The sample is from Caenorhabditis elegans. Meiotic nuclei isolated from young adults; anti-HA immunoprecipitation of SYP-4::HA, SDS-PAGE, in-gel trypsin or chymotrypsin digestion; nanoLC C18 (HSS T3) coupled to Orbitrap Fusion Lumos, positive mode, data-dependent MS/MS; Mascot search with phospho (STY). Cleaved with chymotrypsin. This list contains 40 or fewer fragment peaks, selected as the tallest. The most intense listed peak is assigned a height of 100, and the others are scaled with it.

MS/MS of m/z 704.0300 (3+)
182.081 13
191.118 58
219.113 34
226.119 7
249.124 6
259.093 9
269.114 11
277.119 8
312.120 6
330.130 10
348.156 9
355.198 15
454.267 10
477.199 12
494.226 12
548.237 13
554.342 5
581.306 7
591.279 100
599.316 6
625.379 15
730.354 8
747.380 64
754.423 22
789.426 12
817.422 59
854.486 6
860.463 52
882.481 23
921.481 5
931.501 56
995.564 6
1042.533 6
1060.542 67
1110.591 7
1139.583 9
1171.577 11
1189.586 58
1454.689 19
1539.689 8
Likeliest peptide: IVRNAAEQLDNDDPEKVAL
Match confidence: 90%
Modified residues: none
Calculated monoisotopic mass: 2109.0702 Da
Error: -1.0 ppm
Share of listed intensity explained: 12%
Source protein: Isobutyryl-CoA dehydrogenase, mitochondrial (acdh-9, Q95YB2)
Protein positions: 320-338
Taxon: Caenorhabditis elegans
Precursor neutral mass: 2109.068 Da
What each peak is: 554.342 [b5], 625.379 [b6], 754.423 [b7], 854.486 [a8], 882.481 [b8], 995.564 [b9], 1110.591 [b10], 1454.689 [b13]